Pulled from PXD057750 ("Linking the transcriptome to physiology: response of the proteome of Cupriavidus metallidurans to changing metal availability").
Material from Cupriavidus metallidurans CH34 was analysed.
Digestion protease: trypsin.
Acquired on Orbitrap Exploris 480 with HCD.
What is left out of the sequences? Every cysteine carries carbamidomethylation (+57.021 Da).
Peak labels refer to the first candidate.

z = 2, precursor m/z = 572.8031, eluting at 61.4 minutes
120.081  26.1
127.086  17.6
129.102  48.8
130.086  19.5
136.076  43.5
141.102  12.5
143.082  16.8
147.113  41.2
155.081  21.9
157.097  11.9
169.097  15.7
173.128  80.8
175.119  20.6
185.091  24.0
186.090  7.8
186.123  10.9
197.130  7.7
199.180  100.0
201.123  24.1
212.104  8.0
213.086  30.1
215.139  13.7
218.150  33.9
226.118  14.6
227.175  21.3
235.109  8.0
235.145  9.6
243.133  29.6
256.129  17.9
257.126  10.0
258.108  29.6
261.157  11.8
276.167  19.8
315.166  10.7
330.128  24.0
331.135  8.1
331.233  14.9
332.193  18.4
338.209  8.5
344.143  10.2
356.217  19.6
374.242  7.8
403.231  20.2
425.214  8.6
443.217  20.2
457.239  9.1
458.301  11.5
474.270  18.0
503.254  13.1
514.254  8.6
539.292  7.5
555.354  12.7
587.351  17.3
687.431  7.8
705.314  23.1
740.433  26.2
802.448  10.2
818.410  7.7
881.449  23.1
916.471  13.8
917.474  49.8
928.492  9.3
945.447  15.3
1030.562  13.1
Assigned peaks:
147.113,y1 +K
458.301,y4 +PTL
740.433,y7 +PNA
143.082,b2 +AA
258.108,b3 +D
129.102,y1-H2O
130.086,y1-NH3
120.081,imm(F)
Peptide call: AADFPNAPTLK (prob. 0.90)
Calculated mass: 1143.5924 Da
Bond coverage: 5 of 10
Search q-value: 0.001
Source protein: Extra-cytoplasmic Solute Receptor (bug, Q1LMM6)
Protein's organism: Cupriavidus metallidurans
Measured neutral mass: 1143.592 Da
Order not fixed by the main ion series: P5-A7, P8-L10
Likely co-fragmented peptide: IIDDVLAANAK, 2+, precursor 571.82. Ions: y2 218.150, b2 227.175, y3 332.193, y4 403.231, y5 474.270, y6 587.351, y9 916.471